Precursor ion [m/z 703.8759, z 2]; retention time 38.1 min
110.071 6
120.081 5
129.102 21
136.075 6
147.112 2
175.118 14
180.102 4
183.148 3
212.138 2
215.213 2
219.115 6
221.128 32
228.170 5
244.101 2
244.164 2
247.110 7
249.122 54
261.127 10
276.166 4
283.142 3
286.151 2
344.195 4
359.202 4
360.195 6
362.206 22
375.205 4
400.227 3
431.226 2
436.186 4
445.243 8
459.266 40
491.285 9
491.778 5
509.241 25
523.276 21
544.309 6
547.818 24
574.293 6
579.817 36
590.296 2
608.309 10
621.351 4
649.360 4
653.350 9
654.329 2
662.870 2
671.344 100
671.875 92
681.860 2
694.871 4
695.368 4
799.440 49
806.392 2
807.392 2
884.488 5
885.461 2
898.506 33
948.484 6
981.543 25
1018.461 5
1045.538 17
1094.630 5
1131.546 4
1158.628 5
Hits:
  TFIM[Oxidation]VKPDGVQR (very strong, 99%)
Mods: oxidation on M4
Calculated monoisotopic mass: 1405.7388 Da
Precursor error: -1.1 ppm
Bond coverage: 9 of 11
Residues whose order the peaks leave open: G9-Q11
Marked peaks:
110.071 6 none
120.081 5 Imm-F
129.102 21 none
136.075 6 none
147.112 2 none
175.118 14 y1+
180.102 4 none
183.148 3 none
212.138 2 none
215.213 2 none
219.115 6 internal M[Oxidation]V-CO
221.128 32 a2+
228.170 5 internal VK
244.101 2 none
244.164 2 none
247.110 7 internal M[Oxidation]V
249.122 54 b2+
261.127 10 internal IM[Oxidation]
276.166 4 none
283.142 3 none
286.151 2 y2-NH3+
344.195 4 b3-H2O+
359.202 4 none
360.195 6 b6-NH3++
362.206 22 b3+
375.205 4 internal M[Oxidation]VK
400.227 3 y7++
431.226 2 none
436.186 4 none
445.243 8 b4-CH4SO+
459.266 40 y4+
491.285 9 none
491.778 5 none
509.241 25 b4+
523.276 21 y9++
544.309 6 b5-CH4SO+
547.818 24 y10-CH4SO++
574.293 6 y5+
579.817 36 y10++
590.296 2 b5-H2O+
608.309 10 b5+
621.351 4 y11-CH4SO++
649.360 4 none
653.350 9 y11++
654.329 2 none
662.870 2 none
671.344 100 y6+
671.875 92 precursor-CH4SO++
681.860 2 none
694.871 4 precursor-H2O++
695.368 4 precursor-NH3++
799.440 49 y7+
806.392 2 none
807.392 2 none
884.488 5 b8-CH4SO+
885.461 2 none
898.506 33 y8+
948.484 6 b8+
981.543 25 y9-CH4SO+
1018.461 5 none
1045.538 17 y9+
1094.630 5 y10-CH4SO+
1131.546 4 none
1158.628 5 y10+

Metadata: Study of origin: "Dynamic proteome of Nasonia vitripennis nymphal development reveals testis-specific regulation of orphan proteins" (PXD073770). Species sampled: Nasonia vitripennis. The proteins underwent trypsin digestion. Instrument for these spectra: Q Exactive HF.